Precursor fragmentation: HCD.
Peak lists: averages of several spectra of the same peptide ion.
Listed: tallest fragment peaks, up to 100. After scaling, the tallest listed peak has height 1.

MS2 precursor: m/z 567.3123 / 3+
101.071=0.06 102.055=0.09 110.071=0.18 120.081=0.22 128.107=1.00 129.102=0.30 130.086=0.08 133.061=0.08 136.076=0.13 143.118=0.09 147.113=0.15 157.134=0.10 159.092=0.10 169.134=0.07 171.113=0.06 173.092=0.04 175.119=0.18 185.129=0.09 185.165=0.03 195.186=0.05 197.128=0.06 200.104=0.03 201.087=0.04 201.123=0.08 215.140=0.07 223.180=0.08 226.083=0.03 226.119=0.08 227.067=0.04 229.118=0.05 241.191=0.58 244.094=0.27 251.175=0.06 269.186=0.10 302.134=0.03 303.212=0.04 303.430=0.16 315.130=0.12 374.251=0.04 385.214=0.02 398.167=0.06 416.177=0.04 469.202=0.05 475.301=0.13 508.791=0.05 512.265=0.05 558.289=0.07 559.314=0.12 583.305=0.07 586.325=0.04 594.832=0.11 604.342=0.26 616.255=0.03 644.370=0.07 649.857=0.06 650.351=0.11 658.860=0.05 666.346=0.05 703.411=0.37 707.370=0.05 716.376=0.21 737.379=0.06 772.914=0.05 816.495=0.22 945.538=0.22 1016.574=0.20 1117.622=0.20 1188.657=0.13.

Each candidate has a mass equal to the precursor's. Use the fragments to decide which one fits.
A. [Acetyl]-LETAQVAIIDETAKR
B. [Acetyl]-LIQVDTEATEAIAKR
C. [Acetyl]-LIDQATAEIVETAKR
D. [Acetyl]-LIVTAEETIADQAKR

Best fit: C

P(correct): 99%
Assignments: imm Q at 101.071 | imm E at 102.055 | a1 at 128.107 | internal AT at 173.092 | y1 at 175.119 | internal QA at 200.104 | internal AE at 201.087 | internal ID-CO at 201.123 | internal ID at 229.118 | a2 at 241.191 | internal DQ at 244.094 | b2-H2O at 251.175 | b2 at 269.186 | internal TAE at 302.134 | y2 at 303.212 | internal DQA at 315.130 | y3 at 374.251 | internal DQAT at 416.177 | y4 at 475.301 | y9^2+ at 508.791 | y10^2+ at 559.314 | b5 at 583.305 | y5-H2O at 586.325 | y11^2+ at 594.832 | y5 at 604.342 | y12-H2O^2+ at 649.857 | y12-NH3^2+ at 650.351 | y12^2+ at 658.860 | b6-H2O at 666.346 | y6 at 703.411 | y13-H2O^2+ at 707.370 | y13^2+ at 716.376 | b7-H2O at 737.379 | y14^2+ at 772.914 | y7 at 816.495 | y8 at 945.538 | y9 at 1016.574 | y10 at 1117.622 | y11 at 1188.657